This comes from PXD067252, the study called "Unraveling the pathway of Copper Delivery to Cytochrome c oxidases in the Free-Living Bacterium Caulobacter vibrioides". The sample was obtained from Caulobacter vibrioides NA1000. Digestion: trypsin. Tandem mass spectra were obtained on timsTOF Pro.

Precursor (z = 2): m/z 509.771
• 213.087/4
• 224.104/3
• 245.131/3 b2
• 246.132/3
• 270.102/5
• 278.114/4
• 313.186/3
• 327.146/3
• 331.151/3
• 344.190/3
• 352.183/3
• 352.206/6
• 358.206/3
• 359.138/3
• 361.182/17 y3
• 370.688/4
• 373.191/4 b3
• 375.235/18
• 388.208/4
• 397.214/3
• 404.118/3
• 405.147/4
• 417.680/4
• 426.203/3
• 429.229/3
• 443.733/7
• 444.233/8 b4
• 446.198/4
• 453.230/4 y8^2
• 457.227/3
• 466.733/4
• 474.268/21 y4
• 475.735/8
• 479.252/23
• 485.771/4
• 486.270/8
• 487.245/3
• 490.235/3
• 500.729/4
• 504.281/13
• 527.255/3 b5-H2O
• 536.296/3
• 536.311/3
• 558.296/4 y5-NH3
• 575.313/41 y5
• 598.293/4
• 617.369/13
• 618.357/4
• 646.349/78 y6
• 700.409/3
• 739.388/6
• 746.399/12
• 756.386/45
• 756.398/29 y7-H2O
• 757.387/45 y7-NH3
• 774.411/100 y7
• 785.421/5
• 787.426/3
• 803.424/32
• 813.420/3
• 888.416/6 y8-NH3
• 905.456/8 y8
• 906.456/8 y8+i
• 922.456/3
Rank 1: LMQATIEGR
How sure: 0.99
Molecular formula: C42H75N13O14S
Cleavages seen: 6 of 8
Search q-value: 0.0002
Species: Caulobacter vibrioides
Order not fixed by the main ion series: E7-R9